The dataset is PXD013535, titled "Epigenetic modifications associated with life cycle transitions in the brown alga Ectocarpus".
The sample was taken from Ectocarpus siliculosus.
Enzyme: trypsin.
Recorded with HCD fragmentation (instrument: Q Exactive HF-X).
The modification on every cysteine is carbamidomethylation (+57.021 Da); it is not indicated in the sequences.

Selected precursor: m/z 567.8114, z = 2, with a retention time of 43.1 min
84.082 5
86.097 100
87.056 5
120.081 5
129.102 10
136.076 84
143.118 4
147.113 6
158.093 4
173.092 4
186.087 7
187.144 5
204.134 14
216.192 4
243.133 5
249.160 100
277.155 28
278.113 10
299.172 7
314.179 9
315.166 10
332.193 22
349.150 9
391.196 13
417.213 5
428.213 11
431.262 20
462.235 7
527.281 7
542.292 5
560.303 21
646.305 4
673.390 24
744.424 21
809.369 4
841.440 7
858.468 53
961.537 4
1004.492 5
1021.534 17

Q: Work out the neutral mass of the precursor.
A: The expression (m/z − 1.00728) × 2 evaluates to 1133.608 Da.

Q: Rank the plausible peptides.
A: IYNALEVQGK
P(correct): 0.99

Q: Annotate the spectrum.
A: 84.082 imm(K-NH3), 86.097 imm(L/I), 87.056 imm(N), 129.102 y1-H2O, 136.076 imm(Y), 147.113 y1, 158.093 internal-NA-CO, 186.087 internal-NA, 204.134 y2, 243.133 internal-LE, 249.160 a2, 277.155 b2, 278.113 internal-YN, 299.172 internal-NAL, 315.166 y3-NH3, 332.193 y3, 349.150 internal-YNA, 391.196 b3, 428.213 internal-NALE, 431.262 y4, 462.235 b4, 542.292 y5-H2O, 560.303 y5, 673.390 y6, 744.424 y7, 841.440 y8-NH3, 858.468 y8, 1021.534 y9